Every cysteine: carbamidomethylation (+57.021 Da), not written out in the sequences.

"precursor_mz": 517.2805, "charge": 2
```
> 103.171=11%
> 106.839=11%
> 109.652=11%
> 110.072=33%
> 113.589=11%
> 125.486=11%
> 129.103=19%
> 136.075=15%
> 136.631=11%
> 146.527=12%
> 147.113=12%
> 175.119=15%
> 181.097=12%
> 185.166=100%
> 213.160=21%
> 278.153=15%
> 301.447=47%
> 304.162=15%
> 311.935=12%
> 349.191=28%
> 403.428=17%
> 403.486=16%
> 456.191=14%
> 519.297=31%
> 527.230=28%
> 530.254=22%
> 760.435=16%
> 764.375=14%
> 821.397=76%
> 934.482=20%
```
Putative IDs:
- VLGNMGLAMK (confidence 0.99)
Modifications: none
Elemental formula: C44H80N12O12S2
Monoisotopic mass: 1032.5460 Da
Precursor mass error: +0.4 ppm
Explained intensity: 50%
Bond coverage: 7 of 9
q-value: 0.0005
Residues whose order the peaks leave open: N4-M5, G6-L7
Interpreted peaks: 185.166 a2, 821.397 y8, 519.297 y5, 349.191 y3, 213.160 b2, 934.482 y9, 129.103 y1-H2O, 278.153 y2, 764.375 y7, 147.113 y1

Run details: The sample was obtained from Sus scrofa domesticus. Protease: trypsin. Run on Q Exactive HF, fragmented with HCD.